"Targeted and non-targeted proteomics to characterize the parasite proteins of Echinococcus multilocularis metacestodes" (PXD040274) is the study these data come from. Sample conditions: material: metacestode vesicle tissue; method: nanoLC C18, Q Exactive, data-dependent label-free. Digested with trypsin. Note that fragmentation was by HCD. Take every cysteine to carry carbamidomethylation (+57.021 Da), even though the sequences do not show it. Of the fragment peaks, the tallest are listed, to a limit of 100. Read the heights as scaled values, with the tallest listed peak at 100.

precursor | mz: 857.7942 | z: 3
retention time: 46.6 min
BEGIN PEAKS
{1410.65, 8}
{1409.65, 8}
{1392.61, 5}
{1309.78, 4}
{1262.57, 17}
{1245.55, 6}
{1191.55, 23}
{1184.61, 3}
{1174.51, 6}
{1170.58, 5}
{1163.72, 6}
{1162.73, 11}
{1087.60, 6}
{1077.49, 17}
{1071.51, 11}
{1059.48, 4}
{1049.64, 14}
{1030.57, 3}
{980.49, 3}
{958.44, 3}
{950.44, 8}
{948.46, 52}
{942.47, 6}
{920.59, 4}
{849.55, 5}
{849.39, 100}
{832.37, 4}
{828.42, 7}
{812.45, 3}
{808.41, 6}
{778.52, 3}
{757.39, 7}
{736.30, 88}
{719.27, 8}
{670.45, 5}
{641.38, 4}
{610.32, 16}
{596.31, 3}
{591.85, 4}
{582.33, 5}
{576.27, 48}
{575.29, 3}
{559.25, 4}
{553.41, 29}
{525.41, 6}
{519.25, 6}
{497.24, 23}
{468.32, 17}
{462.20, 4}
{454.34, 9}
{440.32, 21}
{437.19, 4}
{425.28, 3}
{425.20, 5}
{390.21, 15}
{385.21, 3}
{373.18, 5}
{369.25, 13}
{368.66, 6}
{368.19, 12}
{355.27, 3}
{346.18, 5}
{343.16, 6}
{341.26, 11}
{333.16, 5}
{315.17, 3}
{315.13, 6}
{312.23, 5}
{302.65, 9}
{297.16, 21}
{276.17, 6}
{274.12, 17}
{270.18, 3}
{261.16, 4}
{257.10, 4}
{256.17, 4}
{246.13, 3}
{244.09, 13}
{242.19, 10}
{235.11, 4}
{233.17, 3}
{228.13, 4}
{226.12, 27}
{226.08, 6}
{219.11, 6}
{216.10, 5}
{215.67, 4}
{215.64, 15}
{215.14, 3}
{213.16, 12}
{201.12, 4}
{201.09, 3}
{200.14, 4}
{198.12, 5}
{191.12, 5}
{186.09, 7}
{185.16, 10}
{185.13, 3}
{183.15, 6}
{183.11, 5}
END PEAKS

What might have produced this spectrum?
  LKLVVPQAAELFANEVICGENTR, confident

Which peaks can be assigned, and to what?
mz,ion
849.39,y7
736.30,y6
948.46,y8
576.27,y5
553.41,b5
226.12,internal PQ
1191.55,y10
497.24,internal PQAAE
440.32,internal KLVV
297.16,internal PQA
1262.57,y11
274.12,internal IC
1077.49,y9
610.32,internal PQAAEL
390.21,y3
1049.64,b10
244.09,internal NE
368.19,internal PQAA
213.16,internal LV
341.26,internal KLV
242.19,b2
185.16,internal LV-CO
454.34,b4
719.27,y6-NH3
1410.65,y12+i
1409.65,y12
186.09,internal AN
343.16,internal NEV
525.41,a5
1245.55,y11-NH3
519.25,y4
226.08,internal NE-H2O
315.13,internal ANE
368.66,y6²⁺
276.17,y2
219.11,internal FA
1174.51,y10-NH3
849.55,b8
191.12,internal FA-CO
312.23,internal LVV
373.18,y3-NH3
216.10,internal NT
198.12,internal PQ-CO
1392.61,y12-NH3
425.20,y7²⁺
333.16,internal FAN
462.20,internal FANE
559.25,y5-NH3
920.59,b9
261.16,internal LF
1309.78,b12
832.37,y7-NH3
425.28,b8²⁺
233.17,internal LF-CO
201.09,internal AE
812.45,b15²⁺
385.21,internal AAEL
778.52,b7
355.27,b3
246.13,internal IC-CO

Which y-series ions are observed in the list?
y2, y3, y4, y5, y6, y7, y8, y9, y10, y11 and y12.

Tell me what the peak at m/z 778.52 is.
m/z 778.52 is due to b7, that is, the first 7 residues (LKLVVPQ), charge 1+.

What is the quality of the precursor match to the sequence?
The error is +3.2 ppm, given a calculated m/z of 857.7915.